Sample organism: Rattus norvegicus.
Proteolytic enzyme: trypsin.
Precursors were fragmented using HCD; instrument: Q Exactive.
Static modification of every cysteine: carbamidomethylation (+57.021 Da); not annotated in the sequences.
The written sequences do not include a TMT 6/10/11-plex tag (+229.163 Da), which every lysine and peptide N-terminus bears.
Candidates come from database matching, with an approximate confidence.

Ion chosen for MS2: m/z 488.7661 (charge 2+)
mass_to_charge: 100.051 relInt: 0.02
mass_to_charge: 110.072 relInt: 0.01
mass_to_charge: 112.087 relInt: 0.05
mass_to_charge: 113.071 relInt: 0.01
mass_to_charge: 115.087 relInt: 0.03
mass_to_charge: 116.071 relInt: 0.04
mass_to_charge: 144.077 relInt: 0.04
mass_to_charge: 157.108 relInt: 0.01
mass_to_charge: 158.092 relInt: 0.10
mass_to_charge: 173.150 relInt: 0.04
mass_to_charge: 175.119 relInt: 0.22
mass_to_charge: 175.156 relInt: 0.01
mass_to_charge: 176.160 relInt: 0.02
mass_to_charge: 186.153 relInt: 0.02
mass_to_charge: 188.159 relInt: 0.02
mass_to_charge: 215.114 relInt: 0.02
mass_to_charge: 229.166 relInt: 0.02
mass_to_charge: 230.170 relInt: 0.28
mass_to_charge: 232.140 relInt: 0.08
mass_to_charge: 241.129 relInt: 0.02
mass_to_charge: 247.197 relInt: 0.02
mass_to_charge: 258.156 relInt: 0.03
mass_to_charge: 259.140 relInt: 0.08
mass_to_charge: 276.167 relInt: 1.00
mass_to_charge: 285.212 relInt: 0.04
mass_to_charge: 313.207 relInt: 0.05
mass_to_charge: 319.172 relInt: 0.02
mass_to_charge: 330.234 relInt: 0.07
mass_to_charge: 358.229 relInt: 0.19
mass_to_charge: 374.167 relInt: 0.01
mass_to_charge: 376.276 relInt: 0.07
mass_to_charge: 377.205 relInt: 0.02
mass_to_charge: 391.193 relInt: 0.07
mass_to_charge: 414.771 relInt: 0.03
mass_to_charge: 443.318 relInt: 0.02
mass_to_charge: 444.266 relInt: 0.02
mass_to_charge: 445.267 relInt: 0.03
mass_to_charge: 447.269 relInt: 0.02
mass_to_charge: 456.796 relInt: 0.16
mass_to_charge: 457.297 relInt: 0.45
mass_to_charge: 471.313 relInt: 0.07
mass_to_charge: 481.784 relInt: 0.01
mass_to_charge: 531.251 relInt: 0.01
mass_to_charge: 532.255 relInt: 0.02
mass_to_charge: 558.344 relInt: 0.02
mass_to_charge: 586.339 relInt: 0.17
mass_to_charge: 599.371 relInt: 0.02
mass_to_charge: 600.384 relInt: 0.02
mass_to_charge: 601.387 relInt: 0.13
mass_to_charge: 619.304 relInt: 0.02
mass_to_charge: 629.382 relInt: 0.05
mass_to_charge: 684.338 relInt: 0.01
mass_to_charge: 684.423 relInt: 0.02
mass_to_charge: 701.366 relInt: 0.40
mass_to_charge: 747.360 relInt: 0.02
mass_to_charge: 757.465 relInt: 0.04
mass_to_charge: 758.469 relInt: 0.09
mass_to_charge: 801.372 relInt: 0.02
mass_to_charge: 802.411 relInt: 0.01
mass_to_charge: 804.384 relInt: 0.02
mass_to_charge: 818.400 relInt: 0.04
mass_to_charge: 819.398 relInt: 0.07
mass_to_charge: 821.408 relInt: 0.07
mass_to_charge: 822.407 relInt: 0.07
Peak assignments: y_1 175.119 | y_2 276.167 | y_3 391.193 | y_5 619.304 | b_2 358.229 | b_4 586.339 | b_5 701.366 | b_6 802.411 | y_1-H2O 157.108 | y_1-NH3 158.092 | y_2-H2O 258.156 | y_2-NH3 259.140 | y_3-NH3 374.167 | a_2 330.234 | a_4 558.344 | imm R-NH3 112.087 | cleaved tag 230.170
Top hit: GADLDTR (prob. 80%); or GALDDTR (prob. 5%)
Observed mass: 975.518 Da